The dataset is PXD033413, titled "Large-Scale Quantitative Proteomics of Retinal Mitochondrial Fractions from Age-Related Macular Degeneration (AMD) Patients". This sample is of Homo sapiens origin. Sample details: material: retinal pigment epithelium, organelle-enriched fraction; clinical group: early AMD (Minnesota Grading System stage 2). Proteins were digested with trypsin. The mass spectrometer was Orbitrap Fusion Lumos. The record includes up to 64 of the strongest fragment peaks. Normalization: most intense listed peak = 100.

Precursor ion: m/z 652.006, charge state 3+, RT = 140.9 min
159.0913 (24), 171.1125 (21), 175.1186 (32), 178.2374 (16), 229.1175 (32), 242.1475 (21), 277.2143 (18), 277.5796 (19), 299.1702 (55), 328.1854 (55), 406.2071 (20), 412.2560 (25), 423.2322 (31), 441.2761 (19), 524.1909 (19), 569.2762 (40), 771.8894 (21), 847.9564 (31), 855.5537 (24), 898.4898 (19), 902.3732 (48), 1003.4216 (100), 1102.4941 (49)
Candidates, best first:
1. GLQLLVDLVTSMDHQER | 99%
Molecular formula: C83H140N24O28S | Bonds covered: 8 of 16 | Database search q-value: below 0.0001 | From protein: 1-phosphatidylinositol 4,5-bisphosphate phosphodiesterase delta-4 (PLCD4, Q9BRC7) | Order not shown by the fragments: G1-L2, L5-L8, S11-D13, H14-E16
Fragment ions:
171.11 → b2+
175.12 → y1+
229.12 → int. DL
242.15 → int. LQ
299.17 → b3+
328.19 → int. LVD
412.26 → b4+
569.28 → y4+
771.89 → y13++
902.37 → y7+
1003.42 → y8+
1102.49 → y9+